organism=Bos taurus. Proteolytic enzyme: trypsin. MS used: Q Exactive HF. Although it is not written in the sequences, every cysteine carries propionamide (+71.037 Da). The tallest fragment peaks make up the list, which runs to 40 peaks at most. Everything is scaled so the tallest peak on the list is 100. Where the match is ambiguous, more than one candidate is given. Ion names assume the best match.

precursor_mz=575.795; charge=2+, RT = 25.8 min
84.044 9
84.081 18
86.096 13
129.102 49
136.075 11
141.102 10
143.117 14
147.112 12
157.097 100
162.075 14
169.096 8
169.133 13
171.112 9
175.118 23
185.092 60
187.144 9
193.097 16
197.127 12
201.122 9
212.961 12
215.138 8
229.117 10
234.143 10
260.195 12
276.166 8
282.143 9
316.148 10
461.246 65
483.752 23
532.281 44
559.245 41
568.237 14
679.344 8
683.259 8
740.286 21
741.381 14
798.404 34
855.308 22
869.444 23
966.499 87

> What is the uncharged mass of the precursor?
The neutral mass is 1149.575 Da, from (m/z − 1.00728) × 2.

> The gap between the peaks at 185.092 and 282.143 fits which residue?
The residue matching the gap of 97.051 is proline (P), residue mass 97.053.

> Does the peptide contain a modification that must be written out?
Yes, record methylation on E12.

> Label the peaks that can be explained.
162.075: y1, 741.381: y7, 798.404: y8, 869.444: y9, 966.499: y10, 483.752: y10^2+, 532.281: y11^2+, 185.092: b2, 282.143: b3, 157.097: a2, 141.102: int PA-28, 169.096: int PA

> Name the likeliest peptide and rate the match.
SPPAGPTRPGAE[+14.0157]
Match probability: 90%